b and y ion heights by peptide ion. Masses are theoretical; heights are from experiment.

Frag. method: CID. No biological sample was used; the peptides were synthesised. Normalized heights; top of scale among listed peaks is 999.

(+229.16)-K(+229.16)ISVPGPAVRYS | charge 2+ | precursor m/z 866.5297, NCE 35
[425.2143, 30] <y3>
[473.2613, 20] <y9++>
[516.7773, 10] <y10++>
[520.8470, 60] <b6++>
[524.2827, 20] <y4>
[569.3734, 30] <b7++>
[573.3193, 20] <y11++>
[587.4281, 470] <b1>
[595.3198, 20] <y5>
[604.8920, 180] <b8++>
[654.4262, 150] <b9++>
[692.3726, 100] <y6>
[700.5121, 220] <b2>
[732.4767, 669] <b10++>
[749.3940, 60] <y7>
[787.5442, 519] <b3>
[814.0084, 999] <b11++>
[846.4468, 769] <y8>
[886.6126, 420] <b4>
[945.5153, 100] <y9>
[983.6653, 10] <b5>
[1032.5472, 290] <y10>
[1040.6869, 80] <b6>
[1145.6313, 310] <y11>
[1208.7767, 40] <b8>
[1307.8451, 60] <b9>

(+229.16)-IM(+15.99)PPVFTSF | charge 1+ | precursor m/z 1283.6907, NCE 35
[490.2897, 200] <b2>
[587.3424, 20] <b3>
[697.3555, 50] <y6>
[783.4636, 170] <b5>
[794.4083, 999] <y7>
[930.5320, 250] <b6>
[941.4437, 190] <y8>
[1031.5797, 230] <b7>
[1118.6117, 340] <b8>

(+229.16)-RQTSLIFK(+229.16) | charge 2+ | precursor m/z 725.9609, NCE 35
[375.2598, 59] <y4++>
[376.2757, 881] <y1>
[386.2713, 353] <b1>
[464.7925, 118] <b6++>
[514.3299, 118] <b2>
[523.3442, 999] <y2>
[538.3267, 118] <b7++>
[615.3776, 59] <b3>
[636.4282, 353] <y3>
[702.4096, 235] <b4>
[749.5123, 118] <y4>
[815.4937, 176] <b5>
[836.5443, 176] <y5>
[928.5778, 529] <b6>
[937.5920, 294] <y6>
[1065.6505, 764] <y7>
[1075.6461, 588] <b7>

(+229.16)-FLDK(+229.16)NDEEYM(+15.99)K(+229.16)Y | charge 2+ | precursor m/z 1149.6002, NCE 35
[605.3496, 599] <b3>
[847.4290, 799] <y9++>
[1059.0632, 400] <b11++>
[1107.5229, 599] <y6>
[1191.6774, 999] <b6>
[1320.7200, 200] <b7>
[1449.7626, 400] <b8>
[1693.8507, 400] <y9>

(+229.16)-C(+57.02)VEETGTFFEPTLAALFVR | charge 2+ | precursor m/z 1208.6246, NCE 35
[390.2009, 52] <b1>
[421.2558, 83] <y3>
[489.2693, 208] <b2>
[534.3398, 62] <y4>
[618.3119, 198] <b3>
[705.8926, 62] <y12++>
[747.3544, 312] <b4>
[756.4165, 125] <y13++>
[848.4022, 166] <b5>
[890.5458, 229] <y8>
[905.4236, 239] <b6>
[964.4937, 94] <y17++>
[987.5986, 999] <y9>
[1006.4713, 281] <b7>
[1014.0278, 187] <y18++>
[1116.6411, 187] <y10>
[1153.5397, 385] <b8>
[1263.7096, 562] <y11>
[1300.6082, 354] <b9>
[1410.7780, 291] <y12>
[1429.6508, 614] <b10>
[1511.8257, 364] <y13>
[1568.8472, 375] <y14>
[1627.7511, 146] <b12>
[1669.8948, 437] <y15>
[1740.8352, 42] <b13>
[1798.9374, 260] <y16>
[1927.9800, 52] <y17>
[1995.9935, 114] <b16>

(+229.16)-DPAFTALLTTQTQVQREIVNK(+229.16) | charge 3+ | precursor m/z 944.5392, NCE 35
[345.1971, 300] <b1>
[351.7392, 10] <y4++>
[376.2757, 290] <y1>
[416.2605, 40] <y5++>
[442.2499, 10] <b2>
[490.3187, 180] <y2>
[513.2870, 110] <b3>
[558.3403, 30] <y7++>
[589.3871, 130] <y3>
[607.8746, 120] <y8++>
[660.3555, 100] <b4>
[671.9039, 50] <y9++>
[702.4711, 90] <y4>
[722.4277, 60] <y10++>
[761.4031, 160] <b5>
[786.4570, 90] <y11++>
[831.5137, 180] <y5>
[832.4402, 240] <b6>
[836.9808, 110] <y12++>
[887.5046, 230] <y13++>
[987.6149, 90] <y6>
[1000.5887, 180] <y15++>
[1001.0519, 110] <b16++>
[1036.1073, 80] <y16++>
[1058.6084, 110] <b8>
[1065.5732, 170] <b17++>
[1086.6311, 330] <y17++>
[1115.6735, 100] <y7>
[1122.1152, 80] <b18++>
[1159.6560, 100] <b9>
[1160.1653, 210] <y18++>
[1171.6495, 190] <b19++>
[1195.6838, 150] <y19++>
[1214.7418, 60] <y8>
[1228.6710, 260] <b20++>
[1244.2102, 999] <y20++>
[1260.7037, 10] <b10>
[1342.8004, 20] <y9>
[1388.7623, 10] <b11>
[1571.9066, 60] <y11>
[1617.8685, 30] <b13>
[1672.9543, 20] <y12>
[1716.9370, 10] <b14>
[1774.0021, 20] <y13>
[1844.9956, 30] <b15>

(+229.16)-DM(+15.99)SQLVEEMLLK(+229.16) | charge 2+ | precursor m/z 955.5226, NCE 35
[376.2757, 999] <y1>
[489.3598, 538] <y2>
[602.4438, 307] <y3>
[707.3232, 307] <b4>
[733.4844, 538] <y4>
[820.4072, 307] <b5>
[862.5269, 768] <y5>
[919.4756, 461] <b6>
[991.5695, 692] <y6>
[1048.5182, 307] <b7>
[1090.6379, 384] <y7>
[1177.5608, 384] <b8>
[1203.7220, 384] <y8>
[1308.6013, 230] <b9>
[1421.6854, 307] <b10>
[1534.7694, 307] <b11>

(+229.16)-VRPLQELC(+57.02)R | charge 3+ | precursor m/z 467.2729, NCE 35
[175.1190, 189] <y1>
[243.1735, 189] <b2++>
[291.6999, 57] <b3++>
[329.2386, 151] <b1>
[335.1496, 151] <y2>
[348.2419, 94] <b4++>
[412.2712, 189] <b5++>
[448.2337, 509] <y3>
[476.7925, 829] <b6++>
[485.3397, 94] <b2>
[533.3345, 641] <b7++>
[536.2900, 57] <y8++>
[577.2762, 547] <y4>
[582.3925, 19] <b3>
[613.3499, 999] <b8++>
[705.3348, 339] <y5>
[818.4189, 38] <y6>
[823.5352, 19] <b5>
[915.4717, 151] <y7>
[952.5778, 38] <b6>
[1065.6617, 19] <b7>

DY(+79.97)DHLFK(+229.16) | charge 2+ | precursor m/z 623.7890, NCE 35
[359.0639, 20] <b2>
[376.2757, 350] <y1>
[387.2472, 200] <y4++>
[436.1548, 20] <b6++>
[444.7607, 40] <y5++>
[474.0908, 60] <b3>
[523.3442, 999] <y2>
[566.2755, 270] <y6++>
[611.1497, 270] <b4>
[636.4282, 360] <y3>
[724.2338, 480] <b5>
[773.4871, 60] <y4>
[871.3022, 200] <b6>
[888.5141, 30] <y5>

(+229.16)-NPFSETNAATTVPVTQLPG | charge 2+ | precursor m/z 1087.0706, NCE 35
[515.2824, 23] <y5>
[675.3663, 23] <b4>
[711.4036, 674] <y7>
[804.4089, 46] <b5>
[810.4720, 116] <y8>
[905.4566, 46] <b6>
[911.5197, 139] <y9>
[1012.5673, 349] <y10>
[1019.4995, 70] <b7>
[1090.5366, 23] <b8>
[1154.6416, 23] <y12>
[1161.5737, 302] <b9>
[1262.6215, 116] <b10>
[1363.6691, 116] <b11>
[1369.7322, 23] <y14>
[1462.7375, 999] <b12>
[1658.8588, 70] <b14>
[1887.9650, 23] <b16>

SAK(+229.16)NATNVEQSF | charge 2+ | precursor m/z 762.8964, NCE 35
[253.1183, 40] <y2>
[381.1768, 80] <y3>
[458.7561, 10] <b7++>
[508.2903, 60] <b8++>
[510.2195, 120] <y4>
[516.3343, 80] <b3>
[572.8116, 210] <b9++>
[609.2878, 60] <y5>
[630.3773, 120] <b4>
[636.8409, 669] <b10++>
[680.3569, 999] <b11++>
[683.8618, 50] <y10++>
[701.4144, 190] <b5>
[719.3804, 90] <y11++>
[723.3308, 110] <y6>
[802.4620, 150] <b6>
[824.3785, 70] <y7>
[895.4156, 30] <y8>
[916.5049, 170] <b7>
[1009.4585, 50] <y9>
[1015.5734, 589] <b8>
[1144.6160, 380] <b9>
[1272.6746, 30] <b10>
[1366.7164, 50] <y10>